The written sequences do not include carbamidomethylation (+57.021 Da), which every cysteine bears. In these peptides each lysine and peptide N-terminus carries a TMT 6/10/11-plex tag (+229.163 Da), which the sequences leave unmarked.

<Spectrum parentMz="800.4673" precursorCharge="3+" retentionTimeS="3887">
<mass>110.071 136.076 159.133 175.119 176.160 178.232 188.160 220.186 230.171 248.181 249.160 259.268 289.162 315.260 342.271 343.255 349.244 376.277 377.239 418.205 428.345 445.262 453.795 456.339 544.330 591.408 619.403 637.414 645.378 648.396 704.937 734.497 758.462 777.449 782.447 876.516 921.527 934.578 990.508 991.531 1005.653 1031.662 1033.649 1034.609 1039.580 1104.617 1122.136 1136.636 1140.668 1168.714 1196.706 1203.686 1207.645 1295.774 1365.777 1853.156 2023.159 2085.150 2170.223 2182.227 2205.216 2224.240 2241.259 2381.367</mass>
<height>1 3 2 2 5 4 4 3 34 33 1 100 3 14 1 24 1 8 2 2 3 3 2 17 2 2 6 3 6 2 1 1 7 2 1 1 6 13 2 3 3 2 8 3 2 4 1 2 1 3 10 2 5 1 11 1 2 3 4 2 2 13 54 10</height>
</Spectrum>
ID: FKAEVYVLSKEEGGR
Chance of being right: 0.90
Elemental formula: C101[13C]12H182N23[15N]3O30 | Theoretical neutral mass: 2398.3829 Da | Error: -1.2 ppm | Share of listed intensity explained: 21% | Cleavages seen: 11 of 14 | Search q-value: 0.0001 | Source protein: Elongation factor Tu (tuf, P33166) | Protein's organism: Bacillus subtilis | Observed mass: 2398.380 Da | Stretches of unproven order: A3-E4, S9-K10
Explained peaks:
whole tag	230.171
b4	934.578
b6	1196.706
b5	1033.649
y8	1104.617
a6	1168.714
y3	289.162
immonium Y	136.076
y7	991.531
a5	1005.653
b7^2+	648.396
y4	418.205
y1	175.119
y9	1203.686
y14	2023.159
b1	377.239
b10	1853.156
b2	734.497
a1	349.244
b8^2+	704.937
b7	1295.774

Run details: Taxonomy: Bacillus subtilis PY79. Experimental condition: strain: PY79; material: mature spores; extract: high pH reversed-phase peptide fraction; fraction: 6. Proteins were proteolysed with trypsin. Instrument used: Orbitrap Fusion.